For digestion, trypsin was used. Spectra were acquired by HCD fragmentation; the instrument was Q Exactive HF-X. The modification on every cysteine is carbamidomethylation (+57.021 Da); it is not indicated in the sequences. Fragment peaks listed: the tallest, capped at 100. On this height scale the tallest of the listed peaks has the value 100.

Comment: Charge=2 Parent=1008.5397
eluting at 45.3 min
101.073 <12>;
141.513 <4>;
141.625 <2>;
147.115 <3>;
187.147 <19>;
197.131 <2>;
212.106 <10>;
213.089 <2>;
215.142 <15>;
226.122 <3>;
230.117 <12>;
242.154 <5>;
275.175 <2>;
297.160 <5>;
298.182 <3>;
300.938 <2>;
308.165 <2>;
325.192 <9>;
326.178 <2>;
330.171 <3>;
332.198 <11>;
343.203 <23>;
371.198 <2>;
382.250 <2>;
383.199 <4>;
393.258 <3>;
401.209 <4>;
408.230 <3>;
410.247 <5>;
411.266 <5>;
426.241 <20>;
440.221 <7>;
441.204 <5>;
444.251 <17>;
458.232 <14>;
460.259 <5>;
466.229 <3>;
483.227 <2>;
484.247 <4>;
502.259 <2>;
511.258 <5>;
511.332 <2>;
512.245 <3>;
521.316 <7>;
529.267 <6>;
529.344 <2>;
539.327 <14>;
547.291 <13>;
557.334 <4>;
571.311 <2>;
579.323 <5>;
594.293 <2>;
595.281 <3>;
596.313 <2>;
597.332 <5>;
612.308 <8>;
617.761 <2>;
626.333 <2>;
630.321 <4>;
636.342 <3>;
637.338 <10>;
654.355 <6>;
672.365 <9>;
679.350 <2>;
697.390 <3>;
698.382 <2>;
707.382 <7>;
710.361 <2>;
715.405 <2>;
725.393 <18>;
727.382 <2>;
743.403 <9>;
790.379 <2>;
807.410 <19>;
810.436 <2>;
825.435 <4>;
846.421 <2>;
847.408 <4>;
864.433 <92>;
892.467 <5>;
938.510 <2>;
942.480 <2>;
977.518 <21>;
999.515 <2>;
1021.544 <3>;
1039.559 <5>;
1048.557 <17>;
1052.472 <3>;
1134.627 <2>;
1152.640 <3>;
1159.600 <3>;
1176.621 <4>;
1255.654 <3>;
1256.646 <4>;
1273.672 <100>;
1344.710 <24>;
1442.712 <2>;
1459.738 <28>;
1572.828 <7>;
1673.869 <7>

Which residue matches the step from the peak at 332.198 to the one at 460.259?
The gap comes to 128.061. The residue that fits is glutamine (Q), residue mass 128.059.

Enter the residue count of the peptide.
It has 19 residues.

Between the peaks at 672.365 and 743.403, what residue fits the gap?
The step is 71.038; alanine (A) has residue mass 71.037 and matches it.

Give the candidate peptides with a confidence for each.
TIQTLDAPQAIGPYSQGQK
Est. probability: 99%
Runners-up: none found

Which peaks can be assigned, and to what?
101.073 [imm. Q], 147.115 [y1], 187.147 [a2], 197.131 [b2-18], 212.106 [internal QT-18], 215.142 [b2], 226.122 [internal PQ], 230.117 [internal QT], 242.154 [internal IQ], 275.175 [y2], 297.160 [internal APQ], 325.192 [b3-18], 326.178 [b3-17], 330.171 [internal TLD], 332.198 [y3], 343.203 [b3], 401.209 [internal TLDA], 410.247 [internal PQAI], 426.241 [b4-18], 444.251 [b4], 458.232 [internal QTLD], 460.259 [y4], 529.344 [a5], 539.327 [b5-18], 547.291 [y5], 557.334 [b5], 637.338 [y12(2+)], 654.355 [b6-18], 672.365 [b6], 710.361 [y6], 715.405 [a7], 725.393 [b7-18], 743.403 [b7], 790.379 [y7-17], 807.410 [y7], 846.421 [y8-18], 847.408 [y8-17], 864.433 [y8], 892.467 [y17-18(2+)], 977.518 [y9], 1021.544 [b10-18], 1039.559 [b10], 1048.557 [y10], 1134.627 [b11-18], 1152.640 [b11], 1159.600 [y11-17], 1176.621 [y11], 1255.654 [y12-18], 1256.646 [y12-17], 1273.672 [y12], 1344.710 [y13], 1442.712 [y14-17], 1459.738 [y14], 1572.828 [y15], 1673.869 [y16]

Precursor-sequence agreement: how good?
Referenced to the computed m/z of 1008.5235, the error is +16.1 ppm.

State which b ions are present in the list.
b2, b3, b4, b5, b6, b7, b10 and b11.